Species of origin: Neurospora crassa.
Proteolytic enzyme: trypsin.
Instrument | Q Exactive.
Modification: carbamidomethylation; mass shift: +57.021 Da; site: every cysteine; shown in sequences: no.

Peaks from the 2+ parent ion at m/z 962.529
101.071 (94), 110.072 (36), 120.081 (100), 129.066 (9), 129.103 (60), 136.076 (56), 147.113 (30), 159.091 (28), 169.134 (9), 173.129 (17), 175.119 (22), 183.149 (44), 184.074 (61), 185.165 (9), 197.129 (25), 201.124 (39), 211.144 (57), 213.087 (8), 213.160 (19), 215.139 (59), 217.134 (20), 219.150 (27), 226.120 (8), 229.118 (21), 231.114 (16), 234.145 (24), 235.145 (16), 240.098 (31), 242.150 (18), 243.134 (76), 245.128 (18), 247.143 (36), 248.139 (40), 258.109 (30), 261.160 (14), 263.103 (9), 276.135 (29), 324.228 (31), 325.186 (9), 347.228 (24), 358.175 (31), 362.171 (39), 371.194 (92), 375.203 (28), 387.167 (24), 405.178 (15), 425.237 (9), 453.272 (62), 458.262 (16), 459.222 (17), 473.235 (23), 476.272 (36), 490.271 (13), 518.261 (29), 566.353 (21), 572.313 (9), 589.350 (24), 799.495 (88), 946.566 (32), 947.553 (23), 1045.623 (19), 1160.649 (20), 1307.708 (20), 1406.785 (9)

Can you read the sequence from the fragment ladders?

The precursor at m/z 962.529, charge 2+, has a neutral mass of 1923.043 Da.

y series read C-terminus first; origin at water plus a proton (19.018):
y1 147.113: +128.095 = K
y2 234.145: +87.032 = S
y3 347.228: +113.083 = L/I
y4 476.272: +129.044 = E
y5 589.350: +113.078 = L/I
y7 799.495: +210.145 = a mass that would fit L/I + P
y8 946.566: +147.071 = F
y9 1045.623: +99.057 = V
y10 1160.649: +115.026 = D
y11 1307.708: +147.059 = F
y12 1406.785: +99.077 = V
How far from the last y ion to MH+? 517.27 = a gap that this step does not resolve

With a proton (1.007) as the starting point, the b ladder from the N-terminus reads:
b2 243.134: +242.127 = a mass that would fit E + L/I, or K + N
b3 371.194: +128.060 = Q
b4 518.261: +147.067 = F

From these steps alone: [242.127]QFVFDVF[210.145]LELSK. L is written for L/I.

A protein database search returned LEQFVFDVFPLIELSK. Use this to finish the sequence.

242.127 = LE (calculated 242.127)
210.145 = PL (calculated 210.137)
Peptide mass: 1923.039 Da (calculated).

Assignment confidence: 0.99
Fragment assignments: 120.081 (imm. F), 101.071 (imm. Q), 371.194 (b3), 799.495 (y7), 243.134 (b2), 453.272 (int PLIE), 129.103 (y1-H2O), 215.139 (a2), 362.171 (int VFD), 476.272 (y4), 946.566 (y8), 324.228 (int PLI), 147.113 (y1), 518.261 (b4), 375.203 (int QFV), 347.228 (y3), 387.167 (int EQF-H2O), 589.350 (y5), 234.145 (y2), 566.353 (int PLIEL), 1307.708 (y11), 1160.649 (y10), 1045.623 (y9), 459.222 (int DVFP), 458.262 (y4-H2O), 405.178 (int EQF), 1406.785 (y12), 572.313 (y10-NH3²⁺)